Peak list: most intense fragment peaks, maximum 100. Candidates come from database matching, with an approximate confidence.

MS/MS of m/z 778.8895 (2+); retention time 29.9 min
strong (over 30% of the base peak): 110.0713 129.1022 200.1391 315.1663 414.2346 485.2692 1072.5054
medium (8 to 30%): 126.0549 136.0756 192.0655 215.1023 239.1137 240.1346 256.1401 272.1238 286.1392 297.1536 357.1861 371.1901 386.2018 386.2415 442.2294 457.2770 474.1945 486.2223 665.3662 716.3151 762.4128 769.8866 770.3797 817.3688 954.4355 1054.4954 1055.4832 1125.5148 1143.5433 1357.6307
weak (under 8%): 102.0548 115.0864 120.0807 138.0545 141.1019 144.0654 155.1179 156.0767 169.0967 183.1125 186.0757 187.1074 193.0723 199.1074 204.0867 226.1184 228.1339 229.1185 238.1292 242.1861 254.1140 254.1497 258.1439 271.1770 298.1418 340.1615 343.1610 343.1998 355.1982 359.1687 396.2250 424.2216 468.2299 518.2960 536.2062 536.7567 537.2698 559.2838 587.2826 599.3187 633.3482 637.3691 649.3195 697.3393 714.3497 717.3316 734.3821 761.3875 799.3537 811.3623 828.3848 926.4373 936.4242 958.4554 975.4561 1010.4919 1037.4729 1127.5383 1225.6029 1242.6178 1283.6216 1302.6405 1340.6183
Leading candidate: AKDVAPFNDIETHT-(-0.98)
Conf.: 0.99
Other contenders: none in contention
Monoisotopic mass: 1555.7631 Da
Share of listed intensity explained: 57%
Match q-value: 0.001
Neutral mass: 1555.764 Da
Labelled peaks: {"102.0548": "imm. E", "110.0713": "imm. H", "120.0807": "imm. F", "141.1019": "int(AP-CO)", "169.0967": "int(AP)", "183.1125": "b2-NH3", "187.1074": "int(DV-CO)", "200.1391": "b2", "215.1023": "int(DV)", "229.1185": "int(DI)", "238.1292": "y2-H2O", "239.1137": "int(TH)", "256.1401": "y2", "286.1392": "int(DVA)", "297.1536": "b3-H2O", "298.1418": "b3-NH3", "315.1663": "b3", "343.1610": "int(NDI)", "343.1998": "int(KDV)", "357.1861": "y3", "359.1687": "int(PFN)", "386.2415": "a4", "396.2250": "b4-H2O", "414.2346": "b4", "457.2770": "a5", "474.1945": "int(PFND)", "485.2692": "b5", "486.2223": "y4", "536.7567": "y9^2", "587.2826": "int(PFNDI)", "599.3187": "y5", "714.3497": "y6", "769.8866": "prec-H2O^2", "770.3797": "prec-NH3^2", "811.3623": "y7-NH3", "828.3848": "y7", "958.4554": "b9", "975.4561": "y8", "1054.4954": "y9-H2O", "1055.4832": "y9-NH3", "1072.5054": "y9", "1125.5148": "y10-H2O", "1143.5433": "y10", "1225.6029": "y11-NH3", "1242.6178": "y11", "1283.6216": "b12-H2O", "1340.6183": "y12-NH3", "1357.6307": "y12"}

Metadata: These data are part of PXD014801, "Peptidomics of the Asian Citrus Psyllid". In terms of species, the sample is from Diaphorina citri. Sample preparation did not include digestion with a protease. Spectra from Orbitrap Fusion Lumos.